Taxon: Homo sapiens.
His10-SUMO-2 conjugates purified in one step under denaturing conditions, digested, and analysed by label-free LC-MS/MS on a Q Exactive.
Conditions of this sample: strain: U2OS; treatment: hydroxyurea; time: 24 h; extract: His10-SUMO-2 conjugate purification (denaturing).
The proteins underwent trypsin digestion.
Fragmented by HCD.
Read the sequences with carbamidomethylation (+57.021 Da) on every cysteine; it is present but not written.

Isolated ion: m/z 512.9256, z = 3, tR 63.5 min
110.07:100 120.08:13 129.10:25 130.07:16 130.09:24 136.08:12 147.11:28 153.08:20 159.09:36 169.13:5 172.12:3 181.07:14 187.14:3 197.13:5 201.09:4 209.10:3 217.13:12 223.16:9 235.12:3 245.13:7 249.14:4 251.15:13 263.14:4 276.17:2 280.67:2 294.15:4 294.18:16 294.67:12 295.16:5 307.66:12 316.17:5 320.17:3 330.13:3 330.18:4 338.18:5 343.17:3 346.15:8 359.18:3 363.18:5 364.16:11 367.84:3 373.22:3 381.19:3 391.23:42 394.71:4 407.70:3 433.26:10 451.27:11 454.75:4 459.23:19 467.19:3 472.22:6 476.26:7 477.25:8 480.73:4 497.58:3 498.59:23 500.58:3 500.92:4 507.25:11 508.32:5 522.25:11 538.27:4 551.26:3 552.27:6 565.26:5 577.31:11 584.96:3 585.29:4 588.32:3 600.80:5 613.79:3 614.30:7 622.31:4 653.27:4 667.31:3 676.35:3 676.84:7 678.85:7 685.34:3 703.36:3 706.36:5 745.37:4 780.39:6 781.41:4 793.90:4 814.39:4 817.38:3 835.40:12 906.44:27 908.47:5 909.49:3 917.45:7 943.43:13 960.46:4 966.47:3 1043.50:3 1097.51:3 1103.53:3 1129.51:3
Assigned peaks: Imm-H 110.07 | Imm-F 120.08 | y1-H2O 129.10 | y1-NH3 130.09 | y1 147.11 | a1 153.08 | Imm-W 159.09 | b1 181.07 | int AE 201.09 | int HA 209.10 | int PF-CO 217.13 | int IH-CO 223.16 | int PF 245.13 | int IH 251.15 | y2-H2O 276.17 | y2 294.18 | b5++ 316.17 | int SIH-H2O 320.17 | int AEE 330.13 | int SIH 338.18 | b3-H2O 363.18 | y3-H2O 373.22 | b3 381.19 | y3 391.23 | int LSIH 451.27 | int HAEE 467.19 | b4-H2O 476.26 | b8++ 480.73 | p-NH3+++ 507.25 | y8++ 522.25 | y4 577.31 | y11++ 678.85 | y5 706.36 | y6-H2O 817.38 | y6 835.40 | y7 906.44 | b8 960.46 | y8 1043.50
Match: (carb)-HLSIHAEEWPFK
Posterior probability: 99%
Competing matches: nothing close
Mods: carbamylation on the N-terminus | Molecular formula: C72H101N19O19 | Cleavages seen: 10 of 11 | Protein's organism: Homo sapiens | Neutral mass: 1535.755 Da | Order not shown by the fragments: L2-S3